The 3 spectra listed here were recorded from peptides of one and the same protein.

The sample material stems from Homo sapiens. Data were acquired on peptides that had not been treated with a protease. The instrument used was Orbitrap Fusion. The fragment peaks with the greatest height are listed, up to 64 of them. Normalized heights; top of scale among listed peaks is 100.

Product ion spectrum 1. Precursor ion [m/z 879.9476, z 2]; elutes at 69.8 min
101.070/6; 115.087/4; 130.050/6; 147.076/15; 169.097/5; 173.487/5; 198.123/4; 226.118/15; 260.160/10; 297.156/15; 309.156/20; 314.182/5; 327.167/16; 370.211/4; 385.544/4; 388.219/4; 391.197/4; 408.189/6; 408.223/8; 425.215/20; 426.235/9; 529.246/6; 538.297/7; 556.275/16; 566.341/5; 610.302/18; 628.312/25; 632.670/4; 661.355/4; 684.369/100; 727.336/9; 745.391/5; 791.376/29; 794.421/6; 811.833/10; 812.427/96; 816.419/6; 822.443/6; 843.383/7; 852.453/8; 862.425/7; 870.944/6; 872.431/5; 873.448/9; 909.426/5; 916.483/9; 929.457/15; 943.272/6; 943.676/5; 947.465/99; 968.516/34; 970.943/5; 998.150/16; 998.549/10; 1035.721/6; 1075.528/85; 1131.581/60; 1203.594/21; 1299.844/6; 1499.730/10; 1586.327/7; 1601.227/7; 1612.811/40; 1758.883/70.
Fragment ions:
101.070 → imm Q
130.050 → y1-NH3
147.076 → y1
169.097 → internal PA
198.123 → internal PQ-CO
226.118 → internal PQ
260.160 → y2
297.156 → internal QPA
309.156 → internal PQT-H2O
327.167 → internal PQT
370.211 → y3-H2O
388.219 → y3
425.215 → internal QPAQ
426.235 → internal PQTV
529.246 → b5
538.297 → internal PAQQL
610.302 → b6-H2O
628.312 → b6
684.369 → y6
791.376 → b7
812.427 → y7
870.944 → precursor-H2O(2+)
929.457 → b9-H2O
947.465 → b9
968.516 → y9
1075.528 → b10
1131.581 → y10
1499.730 → b14
1612.811 → b15
1758.883 → precursor
Proposed peptide: AMPQTVYGVQPAQQLQ
P(correct): 99%

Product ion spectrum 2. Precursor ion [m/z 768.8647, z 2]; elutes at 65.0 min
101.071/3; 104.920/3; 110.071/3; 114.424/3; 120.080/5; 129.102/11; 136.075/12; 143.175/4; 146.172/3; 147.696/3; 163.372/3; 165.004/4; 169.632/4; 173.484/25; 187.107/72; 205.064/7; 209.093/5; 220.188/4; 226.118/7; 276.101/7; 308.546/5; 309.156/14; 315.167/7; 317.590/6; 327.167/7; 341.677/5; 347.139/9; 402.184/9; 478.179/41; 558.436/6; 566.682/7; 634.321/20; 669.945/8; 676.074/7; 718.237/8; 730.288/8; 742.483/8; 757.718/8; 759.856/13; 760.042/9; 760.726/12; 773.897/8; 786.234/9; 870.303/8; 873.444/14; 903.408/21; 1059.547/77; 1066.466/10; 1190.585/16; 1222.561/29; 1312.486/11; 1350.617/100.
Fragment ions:
101.071 → imm Q
136.075 → imm Y
187.107 → y2
205.064 → b2
226.118 → internal PQ
276.101 → b3
309.156 → internal PQT-H2O
315.167 → y3
327.167 → internal PQT
347.139 → b4
478.179 → b5
634.321 → y6
759.856 → precursor-H2O(2+)
903.408 → b9
1059.547 → y10
1066.466 → b10
1190.585 → y11
1222.561 → b12
1350.617 → b13
Proposed peptide: GM(ox)AAMPQTVYGVQPA
P(correct): 99%

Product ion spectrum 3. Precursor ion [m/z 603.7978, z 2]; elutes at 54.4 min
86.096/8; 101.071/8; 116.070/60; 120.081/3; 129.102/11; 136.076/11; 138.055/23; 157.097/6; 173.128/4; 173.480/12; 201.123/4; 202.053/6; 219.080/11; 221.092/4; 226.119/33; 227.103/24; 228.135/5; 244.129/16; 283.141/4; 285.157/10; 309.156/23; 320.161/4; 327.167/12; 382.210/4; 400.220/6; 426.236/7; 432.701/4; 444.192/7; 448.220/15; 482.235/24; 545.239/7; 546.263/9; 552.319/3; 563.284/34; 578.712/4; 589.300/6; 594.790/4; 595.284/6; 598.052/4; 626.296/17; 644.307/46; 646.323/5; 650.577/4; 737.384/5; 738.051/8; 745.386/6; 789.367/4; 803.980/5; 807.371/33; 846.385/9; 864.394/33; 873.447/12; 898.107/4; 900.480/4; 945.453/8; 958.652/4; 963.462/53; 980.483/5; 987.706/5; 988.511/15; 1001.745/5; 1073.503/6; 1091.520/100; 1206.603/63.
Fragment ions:
101.071 → imm Q
116.070 → y1
129.102 → internal GV-CO
136.076 → imm Y
157.097 → internal GV
173.128 → internal TV-CO
201.123 → internal TV
219.080 → b2
221.092 → internal YG
226.119 → y2-H2O
227.103 → y2-NH3
228.135 → internal VQ
244.129 → y2
285.157 → internal GVQ
309.156 → internal PQT-H2O
320.161 → internal VYG
327.167 → internal PQT
382.210 → y4-H2O
400.220 → y4
426.236 → internal PQTV
444.192 → b4
448.220 → internal YGVQ
545.239 → b5
563.284 → y5
589.300 → internal PQTVY
594.790 → precursor-H2O(2+)
595.284 → precursor-NH3(2+)
626.296 → b6-H2O
644.307 → b6
646.323 → internal PQTVYG
745.386 → y7-H2O
789.367 → b7-H2O
807.371 → b7
846.385 → b8-H2O
864.394 → b8
873.447 → y8-H2O
945.453 → b9-H2O
963.462 → b9
988.511 → y9
1073.503 → b10-H2O
1091.520 → b10
Proposed peptide: AM(ox)PQTVYGVQP
P(correct): 99%

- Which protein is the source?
  Stromal membrane-associated protein 2 (SMAP2, Q8WU79).

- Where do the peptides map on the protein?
  GMAAMPQTVYGVQPA (365-379), AMPQTVYGVQP (368-378), AMPQTVYGVQPAQQLQ (368-383).

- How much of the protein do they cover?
  The covered part amounts to 19 of 429 residues (4%).